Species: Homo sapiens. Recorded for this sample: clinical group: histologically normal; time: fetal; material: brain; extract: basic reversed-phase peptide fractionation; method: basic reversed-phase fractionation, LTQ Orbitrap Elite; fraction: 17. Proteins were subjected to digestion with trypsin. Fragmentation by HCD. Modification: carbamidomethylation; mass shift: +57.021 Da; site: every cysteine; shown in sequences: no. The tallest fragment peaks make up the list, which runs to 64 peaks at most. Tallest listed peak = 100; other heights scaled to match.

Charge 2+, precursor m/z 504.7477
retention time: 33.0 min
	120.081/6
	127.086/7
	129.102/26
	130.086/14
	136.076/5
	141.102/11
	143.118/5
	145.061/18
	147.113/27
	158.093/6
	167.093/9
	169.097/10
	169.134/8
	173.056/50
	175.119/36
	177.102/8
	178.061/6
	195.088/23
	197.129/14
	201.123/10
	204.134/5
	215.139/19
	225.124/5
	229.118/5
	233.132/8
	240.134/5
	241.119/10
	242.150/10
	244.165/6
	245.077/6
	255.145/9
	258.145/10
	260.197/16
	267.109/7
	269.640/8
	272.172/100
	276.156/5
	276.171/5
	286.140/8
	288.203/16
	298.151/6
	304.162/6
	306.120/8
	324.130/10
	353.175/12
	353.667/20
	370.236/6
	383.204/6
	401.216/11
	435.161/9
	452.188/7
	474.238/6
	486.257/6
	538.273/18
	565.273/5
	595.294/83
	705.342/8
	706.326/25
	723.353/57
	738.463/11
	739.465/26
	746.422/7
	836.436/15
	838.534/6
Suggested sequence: [Carbamyl]-EIQGHEPR
Conf.: 99%
Modified residues: carbamylation on the N-terminus
Monoisotopic mass: 1007.4785 Da
Explained intensity: 62%
Bonds covered: 7 of 7
Protein: Spectrin beta chain, non-erythrocytic 2 (SPTBN2, O15020)
Location: 1536-1543
Species: Homo sapiens
Neutral mass: 1007.481 Da
What each peak is: 145.061 is a1+ | 158.093 is y1-NH3+ | 167.093 is internal-GH-CO | 173.056 is b1+ | 175.119 is y1+ | 195.088 is internal-GH | 242.150 is internal-IQ | 255.145 is y2-NH3+ | 258.145 is a2+ | 267.109 is internal-HE | 269.640 is y4++ | 272.172 is y2+ | 286.140 is b2+ | 298.151 is y5++ | 306.120 is internal-GHE-H2O | 324.130 is internal-GHE | 353.175 is y6-H2O++ | 353.667 is y6-NH3++ | 383.204 is y3-H2O+ | 401.216 is y3+ | 452.188 is internal-QGHE | 538.273 is y4+ | 595.294 is y5+ | 705.342 is y6-H2O+ | 706.326 is y6-NH3+ | 723.353 is y6+ | 836.436 is y7+